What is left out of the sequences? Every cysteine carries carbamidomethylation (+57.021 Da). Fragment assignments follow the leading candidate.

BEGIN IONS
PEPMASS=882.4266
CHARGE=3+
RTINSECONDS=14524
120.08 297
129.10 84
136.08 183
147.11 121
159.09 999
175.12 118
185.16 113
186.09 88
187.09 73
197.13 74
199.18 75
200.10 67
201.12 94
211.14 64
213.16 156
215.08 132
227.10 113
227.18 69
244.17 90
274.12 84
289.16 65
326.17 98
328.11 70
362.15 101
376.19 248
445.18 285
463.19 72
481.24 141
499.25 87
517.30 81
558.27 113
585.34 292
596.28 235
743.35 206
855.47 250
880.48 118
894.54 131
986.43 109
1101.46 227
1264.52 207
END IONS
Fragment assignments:
y1 +K: 147.11
y4 +ELQ: 517.30
y7 +TYV: 880.48
b2 +(+43.01)-GN: 215.08
b3 +F: 362.15
b4 +T: 463.19
y1-H2O: 129.10
b4-H2O: 445.18
b5-H2O: 558.27
internal PEV: 326.17
F immonium: 120.08
Y immonium: 136.08
Proposed sequence: (+43.01)-GNFTLPEVAECFDEITYVELQK - 0.35
Observed mass: 2644.258 Da

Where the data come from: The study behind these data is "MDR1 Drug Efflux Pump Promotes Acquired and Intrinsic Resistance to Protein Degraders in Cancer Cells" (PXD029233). Species of origin: Homo sapiens. Experimental condition: strain: SUM159; material: cancer cells; resistance: MZ1-resistant; extract: total proteome. enzyme=trypsin. Fragmentation method: HCD.